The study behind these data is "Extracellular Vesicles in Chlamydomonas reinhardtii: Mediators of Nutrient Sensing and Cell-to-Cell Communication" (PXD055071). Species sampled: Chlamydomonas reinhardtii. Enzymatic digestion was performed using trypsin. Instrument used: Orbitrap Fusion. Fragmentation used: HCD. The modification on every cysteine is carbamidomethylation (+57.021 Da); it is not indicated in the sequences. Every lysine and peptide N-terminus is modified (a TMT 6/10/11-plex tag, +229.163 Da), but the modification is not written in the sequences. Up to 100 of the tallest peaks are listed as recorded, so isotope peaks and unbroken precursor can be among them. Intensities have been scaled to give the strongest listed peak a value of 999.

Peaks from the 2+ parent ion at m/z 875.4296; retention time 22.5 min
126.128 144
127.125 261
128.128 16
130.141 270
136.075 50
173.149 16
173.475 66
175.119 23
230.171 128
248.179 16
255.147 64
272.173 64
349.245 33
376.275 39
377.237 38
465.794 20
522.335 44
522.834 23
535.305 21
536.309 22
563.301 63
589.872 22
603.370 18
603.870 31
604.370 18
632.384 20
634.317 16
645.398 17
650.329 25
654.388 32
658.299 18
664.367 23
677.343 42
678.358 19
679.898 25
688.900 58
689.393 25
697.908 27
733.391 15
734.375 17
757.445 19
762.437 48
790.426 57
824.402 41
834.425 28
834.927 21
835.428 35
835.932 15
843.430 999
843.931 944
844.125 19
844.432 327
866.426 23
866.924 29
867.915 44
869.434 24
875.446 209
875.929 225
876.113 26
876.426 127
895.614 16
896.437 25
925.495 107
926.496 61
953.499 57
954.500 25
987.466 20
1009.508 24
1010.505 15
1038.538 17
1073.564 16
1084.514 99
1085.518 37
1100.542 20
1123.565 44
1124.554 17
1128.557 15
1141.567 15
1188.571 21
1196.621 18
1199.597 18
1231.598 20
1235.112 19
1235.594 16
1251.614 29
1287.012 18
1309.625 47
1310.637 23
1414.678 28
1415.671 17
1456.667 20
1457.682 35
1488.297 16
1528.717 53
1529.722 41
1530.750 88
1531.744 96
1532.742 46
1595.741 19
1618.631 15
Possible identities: {"FGENLYM(+15.99)SAGYPR": "99%"}
Mods: oxidation on M7; Formula: C76[13C]4H117N18[15N]O23S; Precursor mass error: +2.9 ppm; Share of listed intensity explained: 63%; Bonds covered: 8 of 12; From protein: SCP domain-containing protein (CHLRE_06g278209v5, A0A2K3DP73); Location: 320-332; Residues whose order the peaks leave open: G2-E3, S8-Y11
Fragment ions: 126.128 -> reporter, 127.125 -> reporter, 128.128 -> reporter, 130.141 -> reporter, 136.075 -> immonium Y, 175.119 -> y1, 230.171 -> intact tag, 255.147 -> y2-NH3, 272.173 -> y2, 349.245 -> a1, 377.237 -> b1, 535.305 -> a3, 563.301 -> b3, 650.329 -> y6, 677.343 -> b4, 762.437 -> a5, 790.426 -> b5, 843.430 -> parent-CH4SO++, 843.931 -> parent-CH4SO++ M+1, 844.432 -> parent-CH4SO++ M+2, 866.426 -> parent-H2O++, 866.924 -> parent-NH3++, 925.495 -> a6, 926.496 -> a6 M+1, 953.499 -> b6, 954.500 -> b6 M+1, 1009.508 -> y9-CH4SO, 1010.505 -> y9-CH4SO M+1, 1100.542 -> b7, 1123.565 -> b8-CH4SO, 1251.614 -> b10-CH4SO, 1414.678 -> b11-CH4SO, 1415.671 -> b11-CH4SO M+1